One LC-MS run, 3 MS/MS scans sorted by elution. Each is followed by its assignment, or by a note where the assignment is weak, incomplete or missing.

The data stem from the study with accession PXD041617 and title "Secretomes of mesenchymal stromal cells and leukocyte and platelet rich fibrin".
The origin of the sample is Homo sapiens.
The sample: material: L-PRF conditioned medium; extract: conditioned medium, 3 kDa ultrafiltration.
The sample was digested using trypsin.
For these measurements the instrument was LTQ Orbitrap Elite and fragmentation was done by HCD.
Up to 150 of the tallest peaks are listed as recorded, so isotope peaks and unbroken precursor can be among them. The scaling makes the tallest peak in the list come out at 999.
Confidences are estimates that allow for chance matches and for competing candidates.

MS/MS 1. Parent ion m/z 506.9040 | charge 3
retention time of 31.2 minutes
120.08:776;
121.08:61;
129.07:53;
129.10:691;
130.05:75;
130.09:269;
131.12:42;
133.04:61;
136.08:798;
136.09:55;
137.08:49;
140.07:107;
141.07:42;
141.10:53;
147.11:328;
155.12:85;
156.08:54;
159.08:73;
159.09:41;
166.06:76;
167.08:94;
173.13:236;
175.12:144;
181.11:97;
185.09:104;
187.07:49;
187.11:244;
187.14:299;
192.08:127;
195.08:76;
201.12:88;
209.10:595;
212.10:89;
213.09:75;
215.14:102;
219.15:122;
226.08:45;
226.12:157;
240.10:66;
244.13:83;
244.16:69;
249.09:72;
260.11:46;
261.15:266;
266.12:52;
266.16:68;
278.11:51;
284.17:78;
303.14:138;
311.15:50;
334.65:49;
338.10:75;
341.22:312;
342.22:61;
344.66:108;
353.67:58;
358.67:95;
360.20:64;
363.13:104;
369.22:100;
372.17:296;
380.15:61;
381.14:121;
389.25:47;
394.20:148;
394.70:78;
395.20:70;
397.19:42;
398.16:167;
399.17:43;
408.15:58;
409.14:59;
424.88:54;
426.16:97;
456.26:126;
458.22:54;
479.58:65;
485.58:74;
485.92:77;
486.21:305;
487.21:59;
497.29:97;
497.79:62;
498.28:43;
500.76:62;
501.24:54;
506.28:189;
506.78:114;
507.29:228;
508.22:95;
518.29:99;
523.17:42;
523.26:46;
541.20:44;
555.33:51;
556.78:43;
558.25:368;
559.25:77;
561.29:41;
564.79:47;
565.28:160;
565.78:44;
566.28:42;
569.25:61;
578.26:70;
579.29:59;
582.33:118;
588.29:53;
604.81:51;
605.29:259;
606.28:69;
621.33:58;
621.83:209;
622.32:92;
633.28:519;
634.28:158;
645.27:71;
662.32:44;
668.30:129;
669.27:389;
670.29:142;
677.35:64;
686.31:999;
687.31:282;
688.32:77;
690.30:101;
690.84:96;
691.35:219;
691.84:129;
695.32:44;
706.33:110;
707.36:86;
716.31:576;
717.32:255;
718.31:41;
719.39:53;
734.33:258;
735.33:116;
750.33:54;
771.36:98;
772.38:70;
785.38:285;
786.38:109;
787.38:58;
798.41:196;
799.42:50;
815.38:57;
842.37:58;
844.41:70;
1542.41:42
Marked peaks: 147.11 -> y1 +K; 261.15 -> y2 +N; 558.25 -> y5 +N[Ammonia-loss]EA; 686.31 -> y6 +Q; 785.38 -> y7 +V; 209.10 -> b2 +AH; 372.17 -> b3 +Y; 486.21 -> b5 +GG; 633.28 -> b6 +F; 734.33 -> b7 +T; 129.10 -> y1-H2O; 130.09 -> y1-NH3; 244.13 -> y2-NH3; 668.30 -> y6-H2O; 334.65 -> y6-H2O++; 716.31 -> b7-H2O; 815.38 -> b8-H2O; 181.11 -> a2; 458.22 -> a5; 605.29 -> a6; 706.33 -> a7; 173.13 -> internal TV-CO; 201.12 -> internal TV; 226.08 -> internal QN[Ammonia-loss]; 278.11 -> internal YGG; 426.16 -> internal QN[Ammonia-loss]EA; 120.08 -> immonium F; 136.08 -> immonium Y; 121.08 -> immonium F isotope; 137.08 -> immonium Y isotope; 487.21 -> b5 isotope; 634.28 -> b6 isotope; 687.31 -> y6 isotope; 688.32 -> y6 2nd isotope; 717.32 -> b7-H2O isotope; 735.33 -> b7 isotope; 786.38 -> y7 isotope; 787.38 -> y7 2nd isotope
Likeliest peptide: AHYGGFTVQN[Ammonia-loss]EANK - toss-up, 60% / AHYGGFTVQNEAN[Ammonia-loss]K - long shot, 10%
The site of the modification is ambiguous.

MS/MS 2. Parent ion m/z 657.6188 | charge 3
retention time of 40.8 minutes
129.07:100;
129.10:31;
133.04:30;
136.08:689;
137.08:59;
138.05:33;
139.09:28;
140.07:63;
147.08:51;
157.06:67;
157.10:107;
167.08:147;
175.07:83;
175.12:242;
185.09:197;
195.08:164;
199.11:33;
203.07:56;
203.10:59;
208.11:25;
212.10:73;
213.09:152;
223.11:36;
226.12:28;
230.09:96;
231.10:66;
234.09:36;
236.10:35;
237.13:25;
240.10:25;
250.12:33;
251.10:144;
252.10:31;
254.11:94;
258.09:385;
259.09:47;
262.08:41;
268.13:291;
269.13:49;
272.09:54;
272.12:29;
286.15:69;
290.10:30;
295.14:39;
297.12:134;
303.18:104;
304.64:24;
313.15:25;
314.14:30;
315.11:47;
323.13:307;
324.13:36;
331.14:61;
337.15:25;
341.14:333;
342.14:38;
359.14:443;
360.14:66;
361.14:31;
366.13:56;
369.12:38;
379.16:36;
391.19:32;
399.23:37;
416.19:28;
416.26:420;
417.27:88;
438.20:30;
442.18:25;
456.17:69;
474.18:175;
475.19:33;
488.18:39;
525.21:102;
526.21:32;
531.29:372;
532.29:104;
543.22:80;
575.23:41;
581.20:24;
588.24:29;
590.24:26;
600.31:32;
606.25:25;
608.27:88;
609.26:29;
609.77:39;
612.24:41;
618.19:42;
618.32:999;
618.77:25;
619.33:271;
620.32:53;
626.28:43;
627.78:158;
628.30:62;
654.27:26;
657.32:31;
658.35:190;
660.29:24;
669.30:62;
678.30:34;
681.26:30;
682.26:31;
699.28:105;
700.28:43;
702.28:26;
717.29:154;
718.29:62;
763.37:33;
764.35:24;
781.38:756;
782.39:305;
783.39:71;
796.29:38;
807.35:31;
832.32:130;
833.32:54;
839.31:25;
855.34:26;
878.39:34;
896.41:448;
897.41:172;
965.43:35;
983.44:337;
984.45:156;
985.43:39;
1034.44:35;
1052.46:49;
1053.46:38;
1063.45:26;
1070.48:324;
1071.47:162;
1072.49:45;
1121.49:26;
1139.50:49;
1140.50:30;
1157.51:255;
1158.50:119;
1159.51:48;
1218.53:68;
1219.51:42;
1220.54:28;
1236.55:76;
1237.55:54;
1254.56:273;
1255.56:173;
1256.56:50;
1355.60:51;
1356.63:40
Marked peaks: 175.12 -> y1 +R; 303.18 -> y2 +Q; 416.26 -> y3 +L; 531.29 -> y4 +D; 618.32 -> y5 +S; 781.38 -> y6 +Y; 391.19 -> y6++; 896.41 -> y7 +D; 983.44 -> y8 +S; 1070.48 -> y9 +S; 1157.51 -> y10 +S; 1254.56 -> y11 +P; 627.78 -> y11++; 1355.60 -> y12 +T; 231.10 -> b2 +ET; 717.29 -> b6; 286.15 -> y2-NH3; 399.23 -> y3-NH3; 600.31 -> y5-H2O; 763.37 -> y6-H2O; 764.35 -> y6-NH3; 878.39 -> y7-H2O; 965.43 -> y8-H2O; 1052.46 -> y9-H2O; 1139.50 -> y10-H2O; 1236.55 -> y11-H2O; 618.77 -> y11-H2O++; 669.30 -> y12-H2O++; 213.09 -> b2-H2O; 341.14 -> b3-H2O; 438.20 -> b4-H2O; 699.28 -> b6-H2O; 203.10 -> a2; 147.08 -> internal SS-CO; 157.06 -> internal SS-H2O; 157.10 -> internal PS-CO; 167.08 -> internal PS-H2O; 175.07 -> internal SS; 185.09 -> internal PS; 199.11 -> internal TP; 203.07 -> internal SD; 223.11 -> internal YS-CO; 226.12 -> internal QP; 234.09 -> internal C[Carbamidomethyl]T-CO; 251.10 -> internal YS; 254.11 -> internal PSS-H2O; 258.09 -> internal PC[Carbamidomethyl]; 262.08 -> internal C[Carbamidomethyl]T; 272.09 -> internal SSD-H2O; 272.12 -> internal PSS; 290.10 -> internal SSD; 359.14 -> internal PC[Carbamidomethyl]T; 366.13 -> internal SDY; 474.18 -> internal PSSSD; 543.22 -> internal PC[Carbamidomethyl]TPS; 133.04 -> immonium C(cam); 136.08 -> immonium Y; 137.08 -> immonium Y isotope; 259.09 -> internal PC[Carbamidomethyl] isotope; 360.14 -> internal PC[Carbamidomethyl]T isotope; 361.14 -> internal PC[Carbamidomethyl]T 2nd isotope; 417.27 -> y3 isotope; 475.19 -> internal PSSSD isotope; 532.29 -> y4 isotope; 619.33 -> y5 isotope; 620.32 -> y5 2nd isotope; 700.28 -> b6-H2O isotope; 718.29 -> b6 isotope; 782.39 -> y6 isotope; 783.39 -> y6 2nd isotope; 897.41 -> y7 isotope; 984.45 -> y8 isotope; 1053.46 -> y9-H2O isotope; 1140.50 -> y10-H2O isotope; 1237.55 -> y11-H2O isotope; 1255.56 -> y11 isotope; 1256.56 -> y11 2nd isotope
Likeliest peptide: ETQPC[Carbamidomethyl]TPSSSDYSDLQR - near certain, 99%
PTMs: carbamidomethylation on C5
Calculated monoisotopic mass: 1969.8323 Da
Backbone bonds with an ion: 13 of 16
Protein: Vasodilator-stimulated phosphoprotein (VASP, P50552)

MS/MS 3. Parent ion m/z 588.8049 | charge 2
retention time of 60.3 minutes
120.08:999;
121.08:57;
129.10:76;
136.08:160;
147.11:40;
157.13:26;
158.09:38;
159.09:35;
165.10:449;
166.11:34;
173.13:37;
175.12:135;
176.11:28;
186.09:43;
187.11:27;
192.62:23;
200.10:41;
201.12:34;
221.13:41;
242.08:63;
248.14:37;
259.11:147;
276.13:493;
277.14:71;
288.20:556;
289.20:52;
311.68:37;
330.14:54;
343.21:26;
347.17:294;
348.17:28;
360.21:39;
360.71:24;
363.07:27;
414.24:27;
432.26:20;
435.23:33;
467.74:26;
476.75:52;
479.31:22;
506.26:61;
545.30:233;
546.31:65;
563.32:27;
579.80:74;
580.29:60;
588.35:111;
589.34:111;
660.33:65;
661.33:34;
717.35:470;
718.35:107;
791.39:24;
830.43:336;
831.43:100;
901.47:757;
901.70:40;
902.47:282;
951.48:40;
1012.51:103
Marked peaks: 175.12 -> y1 +R; 288.20 -> y2 +I; 545.30 -> y5 +AAD; 660.33 -> y6 +D; 717.35 -> y7 +G; 830.43 -> y8 +L; 901.47 -> y9 +A; 276.13 -> b2 +FQ; 347.17 -> b3 +A; 158.09 -> y1-NH3; 1012.51 -> y10-NH3; 259.11 -> b2-NH3; 330.14 -> b3-NH3; 248.14 -> a2; 579.80 -> precursor-H2O++; 580.29 -> precursor-NH3++; 200.10 -> internal QA; 120.08 -> immonium F; 121.08 -> immonium F isotope; 277.14 -> b2 isotope; 289.20 -> y2 isotope; 348.17 -> b3 isotope; 546.31 -> y5 isotope; 661.33 -> y6 isotope; 718.35 -> y7 isotope; 831.43 -> y8 isotope; 902.47 -> y9 isotope
Likeliest peptide: FQALGDAADIR - near certain, 99%
PTMs: none
Calculated monoisotopic mass: 1175.5935 Da
Backbone bonds with an ion: 7 of 10
Protein: Metalloproteinase inhibitor 1 (TIMP1, P01033)